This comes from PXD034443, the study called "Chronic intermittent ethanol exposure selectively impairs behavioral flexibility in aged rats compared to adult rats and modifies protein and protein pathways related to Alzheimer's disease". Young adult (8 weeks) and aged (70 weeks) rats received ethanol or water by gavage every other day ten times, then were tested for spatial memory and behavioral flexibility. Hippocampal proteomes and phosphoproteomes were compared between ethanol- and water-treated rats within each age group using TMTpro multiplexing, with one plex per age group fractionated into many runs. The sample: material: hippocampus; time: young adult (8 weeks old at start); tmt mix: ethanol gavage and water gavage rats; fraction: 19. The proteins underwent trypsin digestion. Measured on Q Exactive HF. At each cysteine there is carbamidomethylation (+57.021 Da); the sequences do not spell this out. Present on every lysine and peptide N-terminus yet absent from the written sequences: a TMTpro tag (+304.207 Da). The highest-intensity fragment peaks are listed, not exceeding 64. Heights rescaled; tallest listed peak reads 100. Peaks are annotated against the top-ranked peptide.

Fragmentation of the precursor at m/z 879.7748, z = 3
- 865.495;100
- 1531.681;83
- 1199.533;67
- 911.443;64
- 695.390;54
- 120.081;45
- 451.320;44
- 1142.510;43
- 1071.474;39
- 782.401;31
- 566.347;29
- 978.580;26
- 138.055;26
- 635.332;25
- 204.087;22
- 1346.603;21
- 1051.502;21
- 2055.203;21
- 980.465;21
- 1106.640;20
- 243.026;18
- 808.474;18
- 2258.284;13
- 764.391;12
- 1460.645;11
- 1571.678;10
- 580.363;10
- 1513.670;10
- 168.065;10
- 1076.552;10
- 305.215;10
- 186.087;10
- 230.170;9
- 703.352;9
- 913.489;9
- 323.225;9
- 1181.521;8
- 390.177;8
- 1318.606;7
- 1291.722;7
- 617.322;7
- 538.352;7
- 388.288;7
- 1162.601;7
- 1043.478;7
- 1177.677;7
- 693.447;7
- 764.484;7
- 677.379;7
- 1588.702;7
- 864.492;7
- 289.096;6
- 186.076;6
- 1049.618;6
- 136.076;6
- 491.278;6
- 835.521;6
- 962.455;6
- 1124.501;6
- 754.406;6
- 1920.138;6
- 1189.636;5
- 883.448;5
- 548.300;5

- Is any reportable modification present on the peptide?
  No, there is none to report.

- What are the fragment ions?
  {"451.320": "y1 +K", "566.347": "y2 +D", "695.390": "y3 +E", "808.474": "y4 +I", "865.495": "y5 +G", "978.580": "y6 +I", "1049.618": "y7 +A", "1106.640": "y8 +G", "1177.677": "y9 +A", "1291.722": "y10 +N", "491.278": "b2 +GE", "548.300": "b3 +G", "635.332": "b4 +S", "782.401": "b5 +F", "911.443": "b6 +E", "1071.474": "b7 +C", "1142.510": "b8 +A", "1199.533": "b9 +G", "1346.603": "b10 +F", "1460.645": "b11 +N", "1531.681": "b12 +A", "1588.702": "b13 +G", "677.379": "y3-H2O", "617.322": "b4-H2O", "764.391": "b5-H2O", "1124.501": "b8-H2O", "1181.521": "b9-H2O", "1513.670": "b12-H2O", "1571.678": "b13-NH3", "754.406": "a5", "883.448": "a6", "1043.478": "a7", "1318.606": "a10", "186.087": "int(NA)", "289.096": "int(CAG)", "390.177": "int(AGFN)", "120.081": "F immonium", "305.215": "whole tag"}

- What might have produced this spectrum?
  #1 GEGSFECAGFNAGAIGIEDK: 0.99